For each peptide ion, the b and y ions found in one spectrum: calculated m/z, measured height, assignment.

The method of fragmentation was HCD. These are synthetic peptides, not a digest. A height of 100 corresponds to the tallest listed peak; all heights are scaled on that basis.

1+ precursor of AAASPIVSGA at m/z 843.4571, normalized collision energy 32
(143.081 13) [b2]
(214.119 10) [b3]
(234.108 15) [y3]
(301.151 46) [b4]
(333.177 35) [y4]
(398.203 46) [b5]
(511.287 37) [b6]
(543.314 100) [y6]
(610.356 32) [b7]

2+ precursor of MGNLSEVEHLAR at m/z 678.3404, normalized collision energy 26
(175.119 8) [y1]
(189.069 5) [b2]
(246.156 11) [y2]
(303.112 57) [b3]
(359.240 9) [y3]
(416.196 14) [b4]
(427.230 1) [y7^2+]
(470.746 7) [y8^2+]
(496.299 19) [y4]
(503.228 6) [b5]
(527.288 10) [y9^2+]
(584.309 24) [y10^2+]
(612.820 29) [y11^2+]
(625.342 28) [y5]
(632.271 5) [b6]
(724.410 32) [y6]
(731.339 3) [b7]
(853.453 35) [y7]
(860.382 3) [b8]
(940.485 100) [y8]
(997.441 5) [b9]
(1053.569 15) [y9]
(1110.525 6) [b10]
(1167.612 3) [y10]
(1181.562 5) [b11]
(1224.633 5) [y11]

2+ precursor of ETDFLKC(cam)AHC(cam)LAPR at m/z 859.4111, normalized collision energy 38
(175.119 16) [y1]
(231.098 4) [b2]
(272.172 27) [y2]
(343.209 16) [y3]
(346.124 45) [b3]
(456.293 9) [y4]
(483.223 3) [b8^2+]
(492.729 8) [y8^2+]
(493.193 9) [b4]
(556.776 12) [y9^2+]
(606.277 3) [b5]
(613.318 5) [y10^2+]
(616.324 25) [y5]
(686.852 6) [y11^2+]
(753.382 34) [y6]
(824.420 42) [y7]
(984.450 100) [y8]
(1112.545 68) [y9]
(1225.629 19) [y10]
(1372.698 5) [y11]
(1487.725 4) [y12]

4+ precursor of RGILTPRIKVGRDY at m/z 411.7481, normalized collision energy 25
(182.081 9) [y1]
(271.176 3) [b5^2+]
(305.153 12) [y5^2+]
(327.214 30) [b3]
(368.549 9) [y9^3+]
(378.921 12) [b10^3+]
(402.231 6) [y10^3+]
(440.298 45) [b4]
(488.304 12) [b13^3+]
(510.231 21) [y4]
(518.343 33) [b9^2+]
(552.320 100) [y9^2+]
(602.844 27) [y10^2+]
(609.299 6) [y5]
(659.385 6) [y11^2+]

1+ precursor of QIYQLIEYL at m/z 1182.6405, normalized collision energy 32
(242.150 44) [b2]
(295.165 6) [y2]
(405.213 100) [b3]
(533.272 41) [b4]
(646.356 48) [b5]
(759.440 5) [b6]

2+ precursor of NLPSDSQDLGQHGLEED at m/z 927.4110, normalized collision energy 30
(134.045 5) [y1]
(228.134 18) [b2]
(263.087 4) [y2]
(325.187 6) [b3]
(392.130 3) [y3]
(562.235 4) [y5]
(699.294 22) [y6]
(813.848 100) [y15^2+]
(870.390 6) [y16^2+]
(884.374 28) [y8]
(997.458 18) [y9]
(1112.485 11) [y10]
(1327.576 13) [y12]
(1442.603 9) [y13]
(1529.635 9) [y14]
(1626.688 23) [y15]

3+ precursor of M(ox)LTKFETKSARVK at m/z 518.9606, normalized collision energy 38
(147.113 4) [y1]
(246.181 2) [y2]
(261.127 12) [b2]
(280.679 3) [y5^2+]
(344.727 6) [y6^2+]
(362.174 4) [b3]
(395.251 16) [y7^2+]
(402.282 3) [y3]
(459.772 2) [y8^2+]
(473.319 12) [y4]
(533.306 20) [y9^2+]
(560.352 100) [y5]
(597.354 14) [y10^2+]
(637.338 2) [b5]
(647.878 25) [y11^2+]
(688.446 18) [y6]
(704.420 5) [y12^2+]
(766.380 2) [b6]
(789.494 15) [y7]
(918.537 12) [y8]
(1065.605 13) [y9]

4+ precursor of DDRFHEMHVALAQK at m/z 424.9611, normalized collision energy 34
(147.113 88) [y1]
(230.150 3) [y4^2+]
(231.061 2) [b2]
(275.171 16) [y2]
(336.148 12) [b5^2+]
(346.208 36) [y3]
(356.815 19) [b8^3+]
(383.732 3) [y7^2+]
(387.162 10) [b3]
(389.838 6) [b9^3+]
(400.670 36) [b6^2+]
(413.517 7) [b10^3+]
(459.293 36) [y4]
(466.190 17) [b7^2+]
(513.774 2) [y9^2+]
(530.330 33) [y5]
(534.231 4) [b4]
(534.719 100) [b8^2+]
(584.254 25) [b9^2+]
(619.772 39) [b10^2+]
(629.398 5) [y6]
(671.290 7) [b5]
(676.314 5) [b11^2+]
(800.332 16) [b6]
(931.373 27) [b7]

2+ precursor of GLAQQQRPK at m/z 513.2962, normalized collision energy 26
(147.113 1) [y1]
(171.113 33) [b2]
(242.150 14) [b3]
(244.166 22) [y2]
(370.208 8) [b4]
(391.717 3) [b7^2+]
(392.725 20) [y6^2+]
(400.267 13) [y3]
(428.243 100) [y7^2+]
(484.785 10) [y8^2+]
(498.267 5) [b5]
(528.325 23) [y4]
(656.384 44) [y5]
(782.427 29) [b7]
(784.442 24) [y6]
(855.480 35) [y7]

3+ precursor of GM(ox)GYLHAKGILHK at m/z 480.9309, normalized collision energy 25
(147.113 4) [y1]
(205.064 9) [b2]
(262.086 2) [b3]
(284.172 2) [y2]
(383.750 2) [y7^2+]
(452.280 7) [y8^2+]
(508.822 8) [y9^2+]
(567.361 5) [y5]
(590.353 3) [y10^2+]
(618.864 100) [y11^2+]
(647.840 4) [b12^2+]
(695.456 1) [y6]
(766.493 2) [y7]
(903.552 1) [y8]

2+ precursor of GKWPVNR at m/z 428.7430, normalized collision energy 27
(175.119 3) [y1]
(186.124 33) [b2]
(243.145 1) [y4^2+]
(289.162 1) [y2]
(336.185 8) [y5^2+]
(372.203 26) [b3]
(388.230 3) [y3]
(400.232 2) [y6^2+]
(469.256 1) [b4]
(485.283 100) [y4]
(671.362 61) [y5]

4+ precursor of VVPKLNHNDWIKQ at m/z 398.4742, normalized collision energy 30
(147.076 100) [y1]
(199.144 46) [b2]
(275.171 88) [y2]
(287.671 2) [y4^2+]
(388.255 24) [y3]
(402.206 4) [y6^2+]
(464.918 88) [y11^3+]
(470.735 10) [y7^2+]
(497.940 3) [y12^3+]
(527.757 5) [y8^2+]
(574.335 31) [y4]
(584.299 26) [y9^2+]
(648.346 24) [y10^2+]
(689.362 11) [y5]
(696.873 12) [y11^2+]
(803.405 11) [y6]
(940.464 3) [y7]

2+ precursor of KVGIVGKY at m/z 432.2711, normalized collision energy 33
(182.081 88) [y1]
(228.171 24) [b2]
(285.192 65) [b3]
(310.176 65) [y2]
(367.198 100) [y3]
(398.276 35) [b4]
(466.266 65) [y4]
(497.345 24) [b5]
(554.366 29) [b6]
(636.372 82) [y6]
(682.461 18) [b7]
(735.440 35) [y7]

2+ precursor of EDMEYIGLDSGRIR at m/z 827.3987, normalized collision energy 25
(175.119 8) [y1]
(245.077 1) [b2]
(288.203 2) [y2]
(493.791 1) [y9^2+]
(505.160 3) [b4]
(575.322 12) [y10^2+]
(588.358 38) [y5]
(668.223 7) [b5]
(703.385 1) [y6]
(705.364 100) [y12^2+]
(762.877 16) [y13^2+]
(781.307 7) [b6]
(838.329 3) [b7]
(873.490 6) [y8]
(951.413 1) [b8]
(986.574 2) [y9]
(1066.440 9) [b9]
(1479.678 2) [b13]